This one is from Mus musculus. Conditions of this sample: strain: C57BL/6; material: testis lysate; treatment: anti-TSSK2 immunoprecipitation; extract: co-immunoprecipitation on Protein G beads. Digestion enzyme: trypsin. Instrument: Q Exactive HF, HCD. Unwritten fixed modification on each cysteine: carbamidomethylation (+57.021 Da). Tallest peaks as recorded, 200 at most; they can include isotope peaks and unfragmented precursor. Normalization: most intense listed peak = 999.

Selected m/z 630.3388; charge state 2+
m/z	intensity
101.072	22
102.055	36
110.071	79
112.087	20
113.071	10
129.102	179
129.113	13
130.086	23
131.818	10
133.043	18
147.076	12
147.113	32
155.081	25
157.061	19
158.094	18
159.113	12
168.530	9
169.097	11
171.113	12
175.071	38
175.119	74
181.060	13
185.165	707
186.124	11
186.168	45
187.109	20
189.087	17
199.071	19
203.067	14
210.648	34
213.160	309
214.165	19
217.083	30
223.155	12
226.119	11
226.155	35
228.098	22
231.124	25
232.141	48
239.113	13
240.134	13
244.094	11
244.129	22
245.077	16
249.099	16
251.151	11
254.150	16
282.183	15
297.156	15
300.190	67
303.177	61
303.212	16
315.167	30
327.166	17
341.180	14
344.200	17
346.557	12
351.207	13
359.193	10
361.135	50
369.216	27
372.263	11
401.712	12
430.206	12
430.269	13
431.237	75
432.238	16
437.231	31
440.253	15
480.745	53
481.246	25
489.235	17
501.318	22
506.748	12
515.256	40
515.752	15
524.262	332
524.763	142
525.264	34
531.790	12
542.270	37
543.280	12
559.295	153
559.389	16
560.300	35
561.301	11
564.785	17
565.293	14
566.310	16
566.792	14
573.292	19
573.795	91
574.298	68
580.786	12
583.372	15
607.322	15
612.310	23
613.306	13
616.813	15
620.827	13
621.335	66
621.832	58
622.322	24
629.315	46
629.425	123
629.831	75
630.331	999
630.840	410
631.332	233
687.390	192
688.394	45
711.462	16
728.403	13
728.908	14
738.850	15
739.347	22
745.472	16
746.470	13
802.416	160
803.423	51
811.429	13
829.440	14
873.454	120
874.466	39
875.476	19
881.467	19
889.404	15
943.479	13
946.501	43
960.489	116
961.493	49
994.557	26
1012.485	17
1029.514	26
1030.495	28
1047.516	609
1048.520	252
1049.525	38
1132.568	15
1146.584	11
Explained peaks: [(175.119, "y1"), (232.141, "y2"), (303.177, "y3"), (431.237, "y4"), (559.295, "y5"), (687.390, "y6"), (344.200, "y6++"), (802.416, "y7"), (401.712, "y7++"), (873.454, "y8"), (437.231, "y8++"), (960.489, "y9"), (480.745, "y9++"), (1047.516, "y10"), (524.262, "y10++"), (1146.584, "y11"), (573.795, "y11++"), (213.160, "b2"), (300.190, "b3"), (573.292, "b6"), (829.440, "b8"), (543.280, "b11++"), (158.094, "y1-NH3"), (542.270, "y5-NH3"), (1029.514, "y10-H2O"), (1030.495, "y10-NH3"), (515.256, "y10-H2O++"), (282.183, "b3-H2O"), (369.216, "b4-H2O"), (440.253, "b5-H2O"), (811.429, "b8-H2O"), (185.165, "a2"), (621.335, "parent-H2O++"), (147.076, "internal SS-CO"), (157.061, "internal SS-H2O"), (159.113, "internal VS-CO"), (169.097, "internal VS-H2O"), (175.071, "internal SS"), (187.109, "internal VS"), (244.129, "internal DK"), (315.167, "internal ADK"), (361.135, "internal SSAD"), (101.072, "immonium Q"), (112.087, "immonium R-NH3"), (129.113, "immonium R"), (186.168, "a2 isotope"), (214.165, "b2 isotope"), (432.238, "y4 isotope"), (481.246, "y9++ isotope"), (515.752, "y10-H2O++ isotope"), (524.763, "y10++ isotope"), (525.264, "y10++ 2nd isotope"), (560.300, "y5 isotope"), (561.301, "y5 2nd isotope"), (574.298, "y11++ isotope"), (621.832, "parent-H2O++ isotope"), (688.394, "y6 isotope"), (803.423, "y7 isotope"), (961.493, "y9 isotope"), (1048.520, "y10 isotope"), (1049.525, "y10 2nd isotope")]
Peptide call: LVSSADKQQAGR
Probability: 0.99
Modifications: none; Calculated monoisotopic mass: 1258.6630 Da; Mass error: +0.1 ppm; Backbone bonds with an ion: 11 of 11; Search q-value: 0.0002; Neutral mass: 1258.663 Da